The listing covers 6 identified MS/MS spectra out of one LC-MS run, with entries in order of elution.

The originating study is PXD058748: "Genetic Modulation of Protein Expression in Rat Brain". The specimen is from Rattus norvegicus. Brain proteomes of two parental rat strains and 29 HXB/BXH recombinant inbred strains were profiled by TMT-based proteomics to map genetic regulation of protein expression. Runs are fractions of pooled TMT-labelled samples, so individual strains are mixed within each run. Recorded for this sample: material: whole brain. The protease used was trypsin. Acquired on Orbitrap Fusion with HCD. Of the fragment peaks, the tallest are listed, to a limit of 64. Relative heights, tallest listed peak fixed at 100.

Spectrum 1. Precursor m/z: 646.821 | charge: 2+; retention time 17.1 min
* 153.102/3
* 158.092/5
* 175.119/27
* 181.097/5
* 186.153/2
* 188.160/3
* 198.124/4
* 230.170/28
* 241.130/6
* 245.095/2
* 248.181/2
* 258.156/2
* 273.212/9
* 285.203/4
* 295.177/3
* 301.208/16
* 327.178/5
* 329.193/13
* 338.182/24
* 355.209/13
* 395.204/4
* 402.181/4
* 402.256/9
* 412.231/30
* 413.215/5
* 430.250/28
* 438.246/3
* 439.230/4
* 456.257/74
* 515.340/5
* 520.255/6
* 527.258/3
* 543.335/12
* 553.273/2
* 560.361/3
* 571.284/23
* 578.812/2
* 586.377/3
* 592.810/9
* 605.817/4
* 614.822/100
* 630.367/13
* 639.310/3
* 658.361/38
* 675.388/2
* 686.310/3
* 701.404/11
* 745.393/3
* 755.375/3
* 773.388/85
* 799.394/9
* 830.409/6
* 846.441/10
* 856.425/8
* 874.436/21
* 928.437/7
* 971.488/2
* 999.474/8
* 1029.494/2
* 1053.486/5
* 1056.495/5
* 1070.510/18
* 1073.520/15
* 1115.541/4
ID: (tmt)-AELDDTPM(ox)R
Assignment confidence: 0.99
Chemical formula: C50[13C]4H90N13[15N]O20S | Calculated monoisotopic mass: 1291.6281 Da | Share of listed intensity explained: 71% | Taxon: Rattus norvegicus
Peaks accounted for:
ion	m/z
y1-NH3	158.092
y1	175.119
cleaved tag	230.170
y2-CH4SO	258.156
a1	273.212
b1	301.208
y3-CH4SO	355.209
y3-NH3	402.181
a2	402.256
b2	430.250
y4-CH4SO	456.257
a3	515.340
y4	520.255
b3	543.335
y5-CH4SO	571.284
prec-CH4SO++	614.822
a4	630.367
b4	658.361
y6-CH4SO	686.310
a5	745.393
b5-H2O	755.375
b5	773.388
y7-CH4SO	799.394
a6	846.441
b6-H2O	856.425
b6	874.436
y8-CH4SO	928.437
b7	971.488

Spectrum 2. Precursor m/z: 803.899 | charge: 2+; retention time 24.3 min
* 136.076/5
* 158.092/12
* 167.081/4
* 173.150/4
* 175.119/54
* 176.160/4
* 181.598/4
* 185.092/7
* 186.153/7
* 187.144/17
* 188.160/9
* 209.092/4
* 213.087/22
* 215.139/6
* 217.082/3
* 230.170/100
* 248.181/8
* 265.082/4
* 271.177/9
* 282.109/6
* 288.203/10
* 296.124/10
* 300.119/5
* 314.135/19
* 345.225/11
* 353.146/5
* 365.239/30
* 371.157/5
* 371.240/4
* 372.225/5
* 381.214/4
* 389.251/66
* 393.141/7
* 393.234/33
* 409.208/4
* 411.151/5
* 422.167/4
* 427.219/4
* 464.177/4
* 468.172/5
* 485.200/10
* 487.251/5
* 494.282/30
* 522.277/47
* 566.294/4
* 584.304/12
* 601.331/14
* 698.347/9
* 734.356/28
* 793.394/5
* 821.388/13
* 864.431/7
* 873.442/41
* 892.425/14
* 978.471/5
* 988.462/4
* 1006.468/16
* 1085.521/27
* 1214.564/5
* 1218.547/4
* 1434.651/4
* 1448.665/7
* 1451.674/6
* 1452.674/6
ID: (tmt)-YEPDSANPDTLR
Assignment confidence: 0.99
Chemical formula: C66[13C]4H108N17[15N]O25 | Calculated monoisotopic mass: 1605.7838 Da | Share of listed intensity explained: 85% | Taxon: Rattus norvegicus
Peaks accounted for:
ion	m/z
imm. Y	136.076
y1-NH3	158.092
y1	175.119
internal-PD-CO	185.092
internal-TL-CO	187.144
internal-PD	213.087
internal-TL	215.139
internal-DT	217.082
cleaved tag	230.170
y2-NH3	271.177
internal-PDS-H2O	282.109
y2	288.203
internal-PDT-H2O	296.124
internal-PDS	300.119
internal-PDT	314.135
a1	365.239
internal-PDSA	371.157
y3-H2O	371.240
y3-NH3	372.225
y3	389.251
b1	393.234
internal-PDTL	427.219
internal-PDSAN	485.200
y4-NH3	487.251
a2	494.282
b2	522.277
y5-NH3	584.304
y5	601.331
y6-NH3	698.347
b4	734.356
a5	793.394
b5	821.388
a6	864.431
y8	873.442
b6	892.425
a7	978.471
y9	988.462
b7	1006.468
y10	1085.521
y11	1214.564
b9	1218.547

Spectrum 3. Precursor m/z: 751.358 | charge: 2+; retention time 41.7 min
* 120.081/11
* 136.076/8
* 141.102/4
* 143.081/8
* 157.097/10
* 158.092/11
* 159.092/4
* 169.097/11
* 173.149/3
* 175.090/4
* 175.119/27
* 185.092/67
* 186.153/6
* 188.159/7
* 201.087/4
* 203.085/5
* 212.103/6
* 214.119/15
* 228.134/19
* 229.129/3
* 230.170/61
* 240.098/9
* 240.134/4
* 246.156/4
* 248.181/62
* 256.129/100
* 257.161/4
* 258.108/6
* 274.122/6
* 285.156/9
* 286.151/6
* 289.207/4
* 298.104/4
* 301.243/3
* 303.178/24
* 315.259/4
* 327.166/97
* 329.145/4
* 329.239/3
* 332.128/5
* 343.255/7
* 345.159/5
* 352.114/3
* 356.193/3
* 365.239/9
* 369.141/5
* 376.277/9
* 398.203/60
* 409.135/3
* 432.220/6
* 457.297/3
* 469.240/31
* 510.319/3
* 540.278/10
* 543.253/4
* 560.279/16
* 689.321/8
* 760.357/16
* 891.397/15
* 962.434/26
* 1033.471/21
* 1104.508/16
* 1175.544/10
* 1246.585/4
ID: (ac)-AAAAAAAAMAEQEGAR
Assignment confidence: 0.99
Chemical formula: C60H100N20O23S | Calculated monoisotopic mass: 1500.6991 Da | Share of listed intensity explained: 73% | Taxon: Rattus norvegicus
Peaks accounted for:
ion	m/z
internal-AA	143.081
a2	157.097
y1-NH3	158.092
internal-AM-CO	175.090
y1	175.119
b2	185.092
internal-AE	201.087
internal-AM	203.085
internal-AAA	214.119
a3	228.134
y2-NH3	229.129
internal-EQ-H2O	240.098
y2	246.156
b3	256.129
internal-EQ	258.108
internal-AAM	274.122
internal-AAAA	285.156
y3-NH3	286.151
y3	303.178
b4	327.166
internal-AEQ	329.145
internal-MAE	332.128
internal-AAAM	345.159
b5	398.203
y4	432.220
b6	469.240
b7	540.278
y5-NH3	543.253
y5	560.279
y6	689.321
y7	760.357
y8	891.397
y9	962.434
y10	1033.471
y11	1104.508
y12	1175.544
y13	1246.585

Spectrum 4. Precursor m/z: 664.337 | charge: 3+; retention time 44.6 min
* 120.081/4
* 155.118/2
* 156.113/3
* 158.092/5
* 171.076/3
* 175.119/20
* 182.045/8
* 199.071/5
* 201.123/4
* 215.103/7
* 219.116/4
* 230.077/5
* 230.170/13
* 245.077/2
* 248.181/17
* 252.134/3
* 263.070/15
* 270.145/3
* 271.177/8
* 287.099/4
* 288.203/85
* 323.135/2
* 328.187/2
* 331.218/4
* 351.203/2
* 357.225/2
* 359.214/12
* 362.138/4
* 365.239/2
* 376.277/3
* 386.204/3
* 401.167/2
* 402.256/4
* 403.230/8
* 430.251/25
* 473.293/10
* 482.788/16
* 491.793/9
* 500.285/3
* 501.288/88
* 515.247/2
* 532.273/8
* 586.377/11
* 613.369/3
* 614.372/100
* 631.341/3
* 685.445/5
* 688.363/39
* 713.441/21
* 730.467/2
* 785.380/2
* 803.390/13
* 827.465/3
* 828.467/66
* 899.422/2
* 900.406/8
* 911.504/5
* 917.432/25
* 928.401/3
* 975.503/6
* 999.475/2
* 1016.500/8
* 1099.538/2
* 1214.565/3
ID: (tmt)-EAALVDM(ox)VNDGVEDLR
Assignment confidence: 0.99
Chemical formula: C80[13C]4H140N21[15N]O31S | Calculated monoisotopic mass: 1989.9880 Da | Share of listed intensity explained: 86%
Peaks accounted for:
ion	m/z
y1-NH3	158.092
y1	175.119
internal-VD	215.103
internal-ND	230.077
cleaved tag	230.170
internal-ED	245.077
internal-DM(ox)	263.070
y2-NH3	271.177
internal-NDG	287.099
y2	288.203
internal-LVD	328.187
a1	331.218
b1	359.214
internal-VDM(ox)	362.138
y3-NH3	386.204
internal-DGVE	401.167
a2	402.256
y3	403.230
b2	430.251
a3	473.293
b3	501.288
y4-NH3	515.247
y4	532.273
a4	586.377
b4	614.372
y5	631.341
a5	685.445
y6	688.363
b5	713.441
y7-H2O	785.380
y7	803.390
b6	828.467
y8-H2O	899.422
y8-NH3	900.406
b7-CH4SO	911.504
y8	917.432
b7	975.503
y9-NH3	999.475
y9	1016.500
y10-CH4SO	1099.538
y11-CH4SO	1214.565

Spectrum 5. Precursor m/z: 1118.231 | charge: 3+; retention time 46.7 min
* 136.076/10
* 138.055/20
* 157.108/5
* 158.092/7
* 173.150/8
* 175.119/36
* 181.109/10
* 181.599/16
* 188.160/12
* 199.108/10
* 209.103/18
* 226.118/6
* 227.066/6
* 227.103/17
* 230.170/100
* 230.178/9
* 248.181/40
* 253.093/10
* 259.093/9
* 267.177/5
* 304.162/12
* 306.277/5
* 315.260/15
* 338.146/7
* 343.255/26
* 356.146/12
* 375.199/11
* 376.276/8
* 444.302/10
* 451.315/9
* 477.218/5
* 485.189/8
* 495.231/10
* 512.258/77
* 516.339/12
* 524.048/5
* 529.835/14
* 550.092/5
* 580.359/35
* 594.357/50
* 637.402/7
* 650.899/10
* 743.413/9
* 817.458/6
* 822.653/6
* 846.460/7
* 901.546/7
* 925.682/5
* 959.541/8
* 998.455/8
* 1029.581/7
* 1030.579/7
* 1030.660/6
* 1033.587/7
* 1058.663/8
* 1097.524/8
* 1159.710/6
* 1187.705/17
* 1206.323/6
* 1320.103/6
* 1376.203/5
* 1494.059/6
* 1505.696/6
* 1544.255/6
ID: (tmt)-LTQK(tmt)EEIPEEELNEDVEEIDHAER
Assignment confidence: 0.90
Chemical formula: C137[13C]8H232N34[15N]2O54 | Calculated monoisotopic mass: 3351.6724 Da | Share of listed intensity explained: 53% | Taxon: Rattus norvegicus
Peaks accounted for:
ion	m/z
y1-H2O	157.108
y1-NH3	158.092
y1	175.119
cleaved tag	230.170
y2	304.162
a1	315.260
internal-HAE	338.146
b1	343.255
internal-PEE	356.146
y3	375.199
b2	444.302
internal-PEEE	485.189
y4-NH3	495.231
y4	512.258
b5++	529.835
b6++	594.357
b7++	650.899
y8	998.455
b5	1058.663
y9	1097.524
a6	1159.710
b6	1187.705

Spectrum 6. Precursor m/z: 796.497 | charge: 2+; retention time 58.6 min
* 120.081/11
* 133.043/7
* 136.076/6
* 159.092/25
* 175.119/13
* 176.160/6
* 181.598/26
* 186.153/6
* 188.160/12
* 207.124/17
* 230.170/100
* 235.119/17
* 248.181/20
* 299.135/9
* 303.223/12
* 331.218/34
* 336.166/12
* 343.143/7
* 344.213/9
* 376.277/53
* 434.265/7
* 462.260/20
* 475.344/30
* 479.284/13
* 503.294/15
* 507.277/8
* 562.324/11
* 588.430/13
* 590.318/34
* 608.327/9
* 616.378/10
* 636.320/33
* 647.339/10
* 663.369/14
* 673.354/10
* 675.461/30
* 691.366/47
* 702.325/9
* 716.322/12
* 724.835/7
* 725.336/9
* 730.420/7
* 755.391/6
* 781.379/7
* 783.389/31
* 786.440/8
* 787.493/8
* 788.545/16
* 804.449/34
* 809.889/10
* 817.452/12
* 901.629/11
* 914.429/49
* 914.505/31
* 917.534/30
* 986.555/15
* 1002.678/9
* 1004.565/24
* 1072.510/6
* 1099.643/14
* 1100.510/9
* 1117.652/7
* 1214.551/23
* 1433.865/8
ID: (tmt)-TMQTLLSLVK(tmt)
Assignment confidence: 0.99
Chemical formula: C66[13C]8H132N14[15N]2O19S | Calculated monoisotopic mass: 1590.9784 Da | Share of listed intensity explained: 52%
Peaks accounted for:
ion	m/z
cleaved tag	230.170
a1	303.223
b1	331.218
y1	376.277
a2	434.265
b2	462.260
y2	475.344
a3	562.324
y3	588.430
b3	590.318
a4	663.369
b4-H2O	673.354
y4	675.461
b4	691.366
b5-H2O	786.440
prec-H2O++	787.493
y5	788.545
b5	804.449
y6	901.629
b6	917.534
b7-H2O	986.555
y7	1002.678
b7	1004.565
b8-H2O	1099.643
b8	1117.652